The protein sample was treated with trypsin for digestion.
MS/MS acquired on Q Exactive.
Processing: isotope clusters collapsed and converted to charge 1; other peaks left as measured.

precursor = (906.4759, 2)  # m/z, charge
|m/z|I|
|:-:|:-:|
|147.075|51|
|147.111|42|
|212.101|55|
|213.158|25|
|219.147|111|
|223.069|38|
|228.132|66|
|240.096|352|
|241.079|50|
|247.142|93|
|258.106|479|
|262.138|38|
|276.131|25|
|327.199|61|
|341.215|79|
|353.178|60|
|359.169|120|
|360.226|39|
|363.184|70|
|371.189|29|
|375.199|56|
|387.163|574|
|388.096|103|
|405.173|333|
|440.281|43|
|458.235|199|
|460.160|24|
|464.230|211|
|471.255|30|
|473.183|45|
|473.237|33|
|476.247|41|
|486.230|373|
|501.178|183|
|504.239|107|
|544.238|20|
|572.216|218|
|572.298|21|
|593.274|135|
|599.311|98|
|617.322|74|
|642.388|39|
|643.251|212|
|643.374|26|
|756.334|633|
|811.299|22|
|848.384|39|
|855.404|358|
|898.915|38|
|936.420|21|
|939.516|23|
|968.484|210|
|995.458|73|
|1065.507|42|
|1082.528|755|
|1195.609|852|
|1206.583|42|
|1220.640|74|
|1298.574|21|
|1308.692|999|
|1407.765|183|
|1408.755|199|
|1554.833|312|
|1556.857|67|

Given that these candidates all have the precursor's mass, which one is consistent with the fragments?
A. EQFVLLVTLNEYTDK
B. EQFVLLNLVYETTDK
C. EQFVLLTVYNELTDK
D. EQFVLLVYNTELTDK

Answer: B

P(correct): 0.99
Peak assignments:
mz,ion
147.11,y1
213.16,internal VL
219.15,internal FV-CO
228.13,internal LN
240.10,b2-H2O
241.08,b2-NH3
247.14,internal FV
258.11,b2
262.14,y2
276.13,internal QF
327.20,internal NLV
341.22,internal LLN
360.23,internal FVL
363.18,y3
375.20,internal QFV
387.16,b3-H2O
405.17,b3
440.28,internal VLLN
464.23,y4
476.25,a4
486.23,b4-H2O
504.24,b4
593.27,y5
599.31,b5-H2O
617.32,b5
756.33,y6
855.40,y7
939.52,b8-H2O
968.48,y8
1065.51,y9-NH3
1082.53,y9
1195.61,y10
1308.69,y11
1407.77,y12
1554.83,y13